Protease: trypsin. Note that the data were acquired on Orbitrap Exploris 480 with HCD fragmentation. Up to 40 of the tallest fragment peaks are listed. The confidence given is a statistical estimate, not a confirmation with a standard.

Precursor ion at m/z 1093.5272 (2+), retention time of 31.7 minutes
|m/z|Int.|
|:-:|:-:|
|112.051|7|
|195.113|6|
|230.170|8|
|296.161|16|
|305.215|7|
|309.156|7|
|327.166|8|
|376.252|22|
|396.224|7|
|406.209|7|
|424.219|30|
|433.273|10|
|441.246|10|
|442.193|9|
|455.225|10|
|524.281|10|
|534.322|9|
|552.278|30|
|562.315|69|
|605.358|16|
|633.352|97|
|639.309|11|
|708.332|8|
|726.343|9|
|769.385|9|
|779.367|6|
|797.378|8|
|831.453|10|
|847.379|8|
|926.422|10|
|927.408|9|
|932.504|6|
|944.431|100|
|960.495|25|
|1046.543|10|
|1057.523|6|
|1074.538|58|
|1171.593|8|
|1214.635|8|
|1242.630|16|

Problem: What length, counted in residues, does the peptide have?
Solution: 19 residues.

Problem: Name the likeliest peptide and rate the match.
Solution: (+304.21)-AGEAPTENPAPPTQQSSAE
Confidence in the match: 0.99

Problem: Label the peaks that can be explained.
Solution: 847.38 [y8], 944.43 [y9], 376.25 [b1], 433.27 [b2], 562.32 [b3], 633.35 [b4], 831.45 [b6], 960.50 [b7], 1074.54 [b8], 1171.59 [b9], 1242.63 [b10], 926.42 [y9-H2O], 927.41 [y9-NH3], 534.32 [a3], 605.36 [a4], 932.50 [a7], 1046.54 [a8], 1214.64 [a10], 195.11 [internal PP], 296.16 [internal PPT], 309.16 [internal PTQ-H2O], 327.17 [internal PTQ], 424.22 [internal PPTQ], 442.19 [internal PTEN], 455.23 [internal PTQQ], 552.28 [internal PPTQQ], 639.31 [internal PPTQQS], 305.22 [tag ion]

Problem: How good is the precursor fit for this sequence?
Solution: Calculated m/z: 1093.5303; error: -2.8 ppm.